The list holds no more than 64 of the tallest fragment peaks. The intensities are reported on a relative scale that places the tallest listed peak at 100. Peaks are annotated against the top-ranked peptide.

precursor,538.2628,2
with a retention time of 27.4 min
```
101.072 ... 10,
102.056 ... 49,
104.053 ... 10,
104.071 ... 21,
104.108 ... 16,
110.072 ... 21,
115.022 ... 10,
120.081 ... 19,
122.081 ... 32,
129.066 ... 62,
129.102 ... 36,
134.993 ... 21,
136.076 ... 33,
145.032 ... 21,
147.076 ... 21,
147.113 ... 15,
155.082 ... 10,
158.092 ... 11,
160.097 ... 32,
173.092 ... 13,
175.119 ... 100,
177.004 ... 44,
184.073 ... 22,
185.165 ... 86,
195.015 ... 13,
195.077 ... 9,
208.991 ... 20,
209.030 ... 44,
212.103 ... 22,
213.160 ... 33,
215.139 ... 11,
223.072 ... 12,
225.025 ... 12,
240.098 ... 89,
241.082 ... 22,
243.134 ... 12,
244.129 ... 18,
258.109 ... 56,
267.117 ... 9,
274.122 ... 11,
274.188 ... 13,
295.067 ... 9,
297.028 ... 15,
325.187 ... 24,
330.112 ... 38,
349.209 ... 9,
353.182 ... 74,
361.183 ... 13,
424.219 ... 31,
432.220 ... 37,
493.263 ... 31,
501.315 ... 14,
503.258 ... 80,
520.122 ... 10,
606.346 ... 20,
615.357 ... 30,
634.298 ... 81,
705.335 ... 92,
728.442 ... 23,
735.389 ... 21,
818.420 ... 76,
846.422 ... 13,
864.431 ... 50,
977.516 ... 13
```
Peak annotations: 175.119 y1 | 705.335 y7 | 240.098 b2-H2O | 634.298 y6 | 503.258 y5 | 818.420 y8 | 353.182 b3-H2O | 258.109 b2 | 102.056 a1 | 432.220 y4 | 424.219 b4-H2O | 241.082 b2-NH3 | 361.183 y3 | 274.122 internal AMA | 158.092 y1-NH3 | 104.053 imm M | 101.072 imm Q
Candidates: {"EQLAMAAADR": "99%"}
Formula: C43H74N14O16S; Calculated mass: 1074.5128 Da; Precursor error: -1.6 ppm; Intensity explained: 44%; Backbone bonds with an ion: 7 of 9; Precursor neutral mass: 1074.511 Da; Order not shown by the fragments: E1-Q2, A8-D9

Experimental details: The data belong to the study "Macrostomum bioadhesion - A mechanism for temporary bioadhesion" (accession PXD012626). This sample is of Macrostomum lignano origin. Sample details: strain: DV1. Enzyme: trypsin. The fragmentation method was HCD, and the measurements were made on Q Exactive.